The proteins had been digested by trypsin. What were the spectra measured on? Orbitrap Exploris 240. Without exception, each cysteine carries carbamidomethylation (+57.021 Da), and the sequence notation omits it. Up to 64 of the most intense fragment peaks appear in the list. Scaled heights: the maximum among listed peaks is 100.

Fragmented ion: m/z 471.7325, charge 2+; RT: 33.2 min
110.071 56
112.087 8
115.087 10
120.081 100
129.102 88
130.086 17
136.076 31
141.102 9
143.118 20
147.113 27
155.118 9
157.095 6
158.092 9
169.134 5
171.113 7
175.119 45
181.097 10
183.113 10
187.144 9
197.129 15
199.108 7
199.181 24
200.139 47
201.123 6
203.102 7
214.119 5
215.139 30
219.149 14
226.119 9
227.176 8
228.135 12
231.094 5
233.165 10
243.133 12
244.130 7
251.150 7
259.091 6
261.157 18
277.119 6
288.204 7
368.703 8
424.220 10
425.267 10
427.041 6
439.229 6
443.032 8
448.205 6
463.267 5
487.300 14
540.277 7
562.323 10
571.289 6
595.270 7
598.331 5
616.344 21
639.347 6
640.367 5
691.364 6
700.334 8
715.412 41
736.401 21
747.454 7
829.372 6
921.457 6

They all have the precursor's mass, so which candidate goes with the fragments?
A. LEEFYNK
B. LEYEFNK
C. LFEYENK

LEEFYNK (A). Number of matched b and y ions: 7 for A, 5 for B and 3 for C.

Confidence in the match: 0.99
What each peak is:
147.11,y1
261.16,y2
424.22,y3
571.29,y4
700.33,y5
829.37,y6
243.13,b2
129.10,y1-H2O
130.09,y1-NH3
244.13,y2-NH3
215.14,a2
120.08,immonium F
136.08,immonium Y